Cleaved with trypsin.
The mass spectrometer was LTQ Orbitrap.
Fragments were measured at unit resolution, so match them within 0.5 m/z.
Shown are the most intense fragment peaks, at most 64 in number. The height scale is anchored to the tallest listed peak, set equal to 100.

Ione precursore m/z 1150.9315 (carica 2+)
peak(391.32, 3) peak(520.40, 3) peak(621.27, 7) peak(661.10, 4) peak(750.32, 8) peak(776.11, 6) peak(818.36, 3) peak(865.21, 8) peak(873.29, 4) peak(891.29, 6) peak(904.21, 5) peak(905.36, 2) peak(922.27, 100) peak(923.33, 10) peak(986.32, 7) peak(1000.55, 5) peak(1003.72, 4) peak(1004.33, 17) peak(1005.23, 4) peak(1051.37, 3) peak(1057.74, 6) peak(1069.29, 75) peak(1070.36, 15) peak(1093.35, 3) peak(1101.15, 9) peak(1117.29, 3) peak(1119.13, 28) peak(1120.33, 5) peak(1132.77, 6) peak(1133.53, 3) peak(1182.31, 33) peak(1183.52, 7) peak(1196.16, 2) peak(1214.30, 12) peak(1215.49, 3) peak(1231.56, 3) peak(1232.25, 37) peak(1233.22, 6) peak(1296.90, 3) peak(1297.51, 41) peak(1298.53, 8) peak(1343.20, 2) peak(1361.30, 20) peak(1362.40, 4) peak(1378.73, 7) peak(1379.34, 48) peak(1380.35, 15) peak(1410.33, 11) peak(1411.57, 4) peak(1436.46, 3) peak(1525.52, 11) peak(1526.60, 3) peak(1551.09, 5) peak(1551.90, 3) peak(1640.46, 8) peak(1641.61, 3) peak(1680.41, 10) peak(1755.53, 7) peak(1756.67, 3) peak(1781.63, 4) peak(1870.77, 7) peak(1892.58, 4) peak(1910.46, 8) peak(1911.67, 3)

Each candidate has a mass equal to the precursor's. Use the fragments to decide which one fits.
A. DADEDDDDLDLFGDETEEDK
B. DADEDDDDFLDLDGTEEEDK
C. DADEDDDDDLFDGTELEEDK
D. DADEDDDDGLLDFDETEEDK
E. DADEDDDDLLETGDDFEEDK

Option A.

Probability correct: 99%
Fragment annotation: 621.27 [y5], 750.32 [y6 +E], 865.21 [y7 +D], 922.27 [y8 +G], 1069.29 [y9 +F], 1182.31 [y10 +L], 1297.51 [y11 +D], 1410.33 [y12 +L], 1525.52 [y13 +D], 1640.46 [y14 +D], 1755.53 [y15 +D], 1057.74 [y18(2+) +DED], 1093.35 [y19(2+) +A], 661.10 [b6], 776.11 [b7 +D], 1004.33 [b9 +DL], 1119.13 [b10 +D], 1232.25 [b11 +L], 1379.34 [b12 +F], 1436.46 [b13 +G], 1680.41 [b15 +DE], 1781.63 [b16 +T], 1910.46 [b17 +E], 904.21 [y8-18], 1051.37 [y9-18], 986.32 [b9-18], 1101.15 [b10-18], 1214.30 [b11-18], 1361.30 [b12-18], 1892.58 [b17-18], 905.36 [y8-18 isotope], 923.33 [y8 isotope], 1005.23 [b9 isotope], 1070.36 [y9 isotope], 1215.49 [b11-18 isotope], 1233.22 [b11 isotope], 1298.53 [y11 isotope], 1362.40 [b12-18 isotope], 1380.35 [b12 isotope], 1526.60 [y13 isotope], 1641.61 [y14 isotope], 1756.67 [y15 isotope]